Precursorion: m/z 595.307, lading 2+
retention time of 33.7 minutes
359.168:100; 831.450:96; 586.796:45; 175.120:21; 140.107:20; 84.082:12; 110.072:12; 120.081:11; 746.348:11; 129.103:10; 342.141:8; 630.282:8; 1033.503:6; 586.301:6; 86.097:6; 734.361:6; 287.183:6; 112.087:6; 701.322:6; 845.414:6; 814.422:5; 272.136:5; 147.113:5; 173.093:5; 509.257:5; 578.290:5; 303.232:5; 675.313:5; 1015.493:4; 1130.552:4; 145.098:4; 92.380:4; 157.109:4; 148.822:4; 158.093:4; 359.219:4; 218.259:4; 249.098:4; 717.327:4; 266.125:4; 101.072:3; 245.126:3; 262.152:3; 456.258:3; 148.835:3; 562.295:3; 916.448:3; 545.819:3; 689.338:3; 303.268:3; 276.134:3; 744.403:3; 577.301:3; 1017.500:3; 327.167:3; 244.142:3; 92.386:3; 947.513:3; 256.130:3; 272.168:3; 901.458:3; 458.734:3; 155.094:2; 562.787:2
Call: RSDPNFK[Propionyl]NR - 90%
PTMs: propionylation on K7
Theoretical neutral mass: 1188.6000 Da
Share of listed intensity explained: 60%
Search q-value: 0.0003
Source protein: Mitochondrial import receptor subunit TOM20 homolog (TOMM20, Q15388)
Order taken from the database: P4-F6
Ion assignments:
112.087  Imm-R-NH3
120.081  Imm-F
157.109  y1-H2O+
158.093  y1-NH3+
175.120  y1+
244.142  b2+
272.136  y2-NH3+
342.141  b3-NH3+
359.168  b3+
456.258  y3-NH3+
586.301  p-H2O++
586.796  p-NH3++
689.338  a6+
717.327  b6+
814.422  y6-NH3+
831.450  y6+
901.458  b7+
1015.493  b8+
1033.503  y8+

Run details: Taxonomy: Homo sapiens. The sample: strain: U2OS; material: cells (histone gel bands from total extract). Protease for the digest: trypsin. Fragmentation: HCD; instrument: Q Exactive HF.